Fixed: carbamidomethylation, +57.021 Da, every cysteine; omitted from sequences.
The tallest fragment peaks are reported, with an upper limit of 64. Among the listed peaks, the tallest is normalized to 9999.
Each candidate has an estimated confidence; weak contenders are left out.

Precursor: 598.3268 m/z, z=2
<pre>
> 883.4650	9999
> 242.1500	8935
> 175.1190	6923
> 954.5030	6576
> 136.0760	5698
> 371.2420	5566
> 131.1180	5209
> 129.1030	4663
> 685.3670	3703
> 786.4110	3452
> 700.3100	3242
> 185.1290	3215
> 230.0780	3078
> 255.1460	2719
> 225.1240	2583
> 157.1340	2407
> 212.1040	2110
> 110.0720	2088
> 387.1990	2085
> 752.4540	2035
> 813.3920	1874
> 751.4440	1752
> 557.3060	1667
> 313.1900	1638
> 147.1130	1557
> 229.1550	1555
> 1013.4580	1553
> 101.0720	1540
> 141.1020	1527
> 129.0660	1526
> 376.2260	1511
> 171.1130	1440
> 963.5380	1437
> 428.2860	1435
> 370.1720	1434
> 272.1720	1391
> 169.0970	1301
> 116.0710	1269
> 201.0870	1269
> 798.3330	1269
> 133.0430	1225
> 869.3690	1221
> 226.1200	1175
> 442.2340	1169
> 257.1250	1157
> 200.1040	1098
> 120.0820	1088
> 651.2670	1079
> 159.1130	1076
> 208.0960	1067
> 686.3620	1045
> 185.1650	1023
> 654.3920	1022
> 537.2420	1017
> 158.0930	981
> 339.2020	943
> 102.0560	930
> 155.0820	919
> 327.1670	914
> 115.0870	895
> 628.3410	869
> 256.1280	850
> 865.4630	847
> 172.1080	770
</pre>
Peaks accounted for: y1 +R (175.1190); y3 +PD (387.1990); y5 +GL (557.3060); y6 +A (628.3410); y7 +G (685.3670); y8 +T (786.4110); y9 +P (883.4650); y9^2 (442.2340); y10 +A (954.5030); b2 +LQ (242.1500); b3 +A (313.1900); y1-17 (158.0930); y3-17 (370.1720); b2-17 (225.1240); int PTG (256.1280); int APTG (327.1670); int AGLP (339.2020); immonium Q (101.0720)
ID: LQAPTGAGLPDR
Chance of being right: 99%
PTMs: none; Theoretical neutral mass: 1194.6357 Da; Precursor mass error: +2.8 ppm; Intensity explained: 40%; Backbone bonds with an ion: 8 of 11; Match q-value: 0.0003; Precursor neutral mass: 1194.639 Da; Order not shown by the fragments: L1-Q2, G8-L9, P10-D11

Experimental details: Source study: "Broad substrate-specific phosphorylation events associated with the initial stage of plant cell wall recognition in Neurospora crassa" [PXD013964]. The sample was prepared from Neurospora crassa. Cleaved with trypsin. For these measurements the instrument was Q Exactive.